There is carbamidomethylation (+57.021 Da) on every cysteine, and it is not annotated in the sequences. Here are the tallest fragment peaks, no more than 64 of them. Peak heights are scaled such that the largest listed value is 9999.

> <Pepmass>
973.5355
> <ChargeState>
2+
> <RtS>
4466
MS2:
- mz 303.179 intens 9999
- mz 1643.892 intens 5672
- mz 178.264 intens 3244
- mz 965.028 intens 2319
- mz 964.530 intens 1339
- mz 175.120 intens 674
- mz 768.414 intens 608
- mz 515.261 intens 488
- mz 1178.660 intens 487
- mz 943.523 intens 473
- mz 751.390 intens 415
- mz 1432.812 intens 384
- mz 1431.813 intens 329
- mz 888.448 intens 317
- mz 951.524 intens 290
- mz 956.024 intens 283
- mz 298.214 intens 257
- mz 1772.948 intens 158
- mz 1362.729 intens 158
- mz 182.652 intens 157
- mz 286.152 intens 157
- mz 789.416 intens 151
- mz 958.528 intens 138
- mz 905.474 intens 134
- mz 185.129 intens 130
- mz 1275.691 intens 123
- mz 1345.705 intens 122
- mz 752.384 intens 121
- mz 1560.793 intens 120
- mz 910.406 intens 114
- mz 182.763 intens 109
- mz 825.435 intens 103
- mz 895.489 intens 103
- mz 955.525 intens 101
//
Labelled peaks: y1 +R at 175.120, y2 +Q at 303.179, y4 +PD at 515.261, y6 +PR at 768.414, y7 +H at 905.474, y12 at 1362.729, y15^2 +SGA at 789.416, b2 +IA at 185.129, b3 +L at 298.214, b13 at 1178.660, b15 +PR at 1431.813, b17 +PD at 1643.892, y2-NH3 at 286.152, y6-NH3 at 751.390, y7-NH3 at 888.448, y12-NH3 at 1345.705, y15-NH3 at 1560.793, parent-H2O^2 at 964.530, parent-NH3^2 at 965.028, b15 iso1 at 1432.812
Likeliest peptide: IALASGASGLTVHPRPDQR
Conf.: 99%
Modifications: none | Calculated monoisotopic mass: 1945.0494 Da | Mass error: +3.6 ppm | Bond coverage: 9 of 18 | Organism: Rhizobium etli | Residues whose order the peaks leave open: I1-A2, S5-A7, S8-V12, P14-R15, P16-D17

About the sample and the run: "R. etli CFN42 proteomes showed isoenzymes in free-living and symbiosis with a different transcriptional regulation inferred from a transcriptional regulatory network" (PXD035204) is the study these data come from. Sampled organism(s): Rhizobium etli CFN 42. Sample conditions: strain: CFN42; material: bacteroids from root nodules; setting: symbiosis with Phaseolus vulgaris; time: 18 days post-inoculation. Proteolysis was carried out with trypsin. Spectra were acquired by HCD fragmentation; the instrument was LTQ.